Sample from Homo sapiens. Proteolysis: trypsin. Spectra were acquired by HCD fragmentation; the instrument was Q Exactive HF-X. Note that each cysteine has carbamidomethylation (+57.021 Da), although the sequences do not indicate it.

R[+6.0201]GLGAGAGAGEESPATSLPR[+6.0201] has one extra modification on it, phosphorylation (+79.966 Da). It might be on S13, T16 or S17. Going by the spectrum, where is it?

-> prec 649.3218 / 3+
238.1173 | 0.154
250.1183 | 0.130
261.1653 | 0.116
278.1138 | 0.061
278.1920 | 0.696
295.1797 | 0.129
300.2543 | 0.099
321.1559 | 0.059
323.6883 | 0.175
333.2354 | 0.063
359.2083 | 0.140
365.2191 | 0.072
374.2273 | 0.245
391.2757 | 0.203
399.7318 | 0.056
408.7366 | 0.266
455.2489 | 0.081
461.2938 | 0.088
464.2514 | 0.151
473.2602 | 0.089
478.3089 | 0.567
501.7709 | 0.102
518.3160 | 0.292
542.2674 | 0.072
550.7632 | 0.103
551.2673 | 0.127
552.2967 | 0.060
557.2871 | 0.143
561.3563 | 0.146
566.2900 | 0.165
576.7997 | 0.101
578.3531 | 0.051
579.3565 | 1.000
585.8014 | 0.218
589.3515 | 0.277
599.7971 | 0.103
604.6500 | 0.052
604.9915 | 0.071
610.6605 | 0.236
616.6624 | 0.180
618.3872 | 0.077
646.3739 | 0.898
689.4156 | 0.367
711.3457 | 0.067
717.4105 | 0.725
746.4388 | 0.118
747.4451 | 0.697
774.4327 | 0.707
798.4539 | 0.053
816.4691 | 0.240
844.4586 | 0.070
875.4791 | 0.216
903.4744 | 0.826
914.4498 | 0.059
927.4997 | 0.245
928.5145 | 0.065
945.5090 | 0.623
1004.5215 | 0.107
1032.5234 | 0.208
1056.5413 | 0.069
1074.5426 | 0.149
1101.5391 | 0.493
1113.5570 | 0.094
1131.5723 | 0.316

The assignment to S13 agrees with y7²⁺ at 374.2273, y5 at 579.3565 and y7 at 747.4451, while the assignment to T16 does not. The modification must be on S13, not on S17, to fit y4 at 478.3089, y5 at 579.3565 and y7 at 747.4451. The site is S13, that is, R[+6.0201]GLGAGAGAGEES[+79.9663]PATSLPR[+6.0201].

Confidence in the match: near certain
Interpreted peaks: 278.1920 y2 +PR[+6.0201], 391.2757 y3 +L, 478.3089 y4 +S, 579.3565 y5 +T, 747.4451 y7 +PA, 374.2273 y7²⁺, 914.4498 y8 +S[+79.9663], 333.2354 b3 +R[+6.0201]GL, 461.2938 b5 +GA, 518.3160 b6 +G, 589.3515 b7 +A, 295.1797 b7²⁺, 646.3739 b8 +G, 323.6883 b8²⁺, 717.4105 b9 +A, 359.2083 b9²⁺, 774.4327 b10 +G, 903.4744 b11 +E, 1032.5234 b12 +E, 261.1653 y2-NH3, 365.2191 y7-H2O²⁺, 816.4691 y8-H3PO4, 408.7366 y8-H3PO4²⁺, 945.5090 y9-H3PO4, 473.2602 y9-H3PO4²⁺, 1131.5723 y11-H3PO4, 566.2900 y11-H3PO4²⁺, 1101.5391 b13-H3PO4, 599.7971 b14-H3PO4²⁺, 561.3563 a7, 689.4156 a9, 746.4388 a10, 875.4791 a11, 1004.5215 a12, 616.6624 parent-H3PO4³⁺